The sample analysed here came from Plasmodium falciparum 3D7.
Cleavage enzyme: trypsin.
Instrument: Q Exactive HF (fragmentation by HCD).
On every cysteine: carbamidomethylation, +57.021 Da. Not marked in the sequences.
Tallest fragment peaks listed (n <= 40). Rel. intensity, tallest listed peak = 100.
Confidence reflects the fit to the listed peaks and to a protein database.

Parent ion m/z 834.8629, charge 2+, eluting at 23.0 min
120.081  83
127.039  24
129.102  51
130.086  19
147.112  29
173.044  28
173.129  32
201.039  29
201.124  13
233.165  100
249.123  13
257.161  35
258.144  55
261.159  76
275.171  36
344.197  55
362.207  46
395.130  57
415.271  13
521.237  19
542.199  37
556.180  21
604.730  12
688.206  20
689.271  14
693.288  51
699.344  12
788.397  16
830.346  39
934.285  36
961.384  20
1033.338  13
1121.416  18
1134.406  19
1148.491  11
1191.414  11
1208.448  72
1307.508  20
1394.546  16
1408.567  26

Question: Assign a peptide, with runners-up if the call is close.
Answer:
1. LFTVSCMHGDMDQK | 99%

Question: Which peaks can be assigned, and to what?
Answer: y1 147.112; y2 275.171; y4 521.237; y6 693.288; y7 830.346; y8 961.384; y9 1121.416; y10 1208.448; y10++ 604.730; y11 1307.508; y12 1408.567; b2 261.159; b3 362.207; b10 1148.491; b12 1394.546; y1-H2O 129.102; y1-NH3 130.086; y2-H2O 257.161; y2-NH3 258.144; y10-NH3 1191.414; b3-H2O 344.197; a2 233.165; internal-TV-CO 173.129; internal-TV 201.124; internal-FT 249.123; immonium F 120.081

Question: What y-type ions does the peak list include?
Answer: y1, y2, y4, y6, y7, y8, y9, y10, y11 and y12.

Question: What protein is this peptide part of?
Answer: RNA helicase (PF3D7_1468700, Q8IKF0), residues 286 to 299.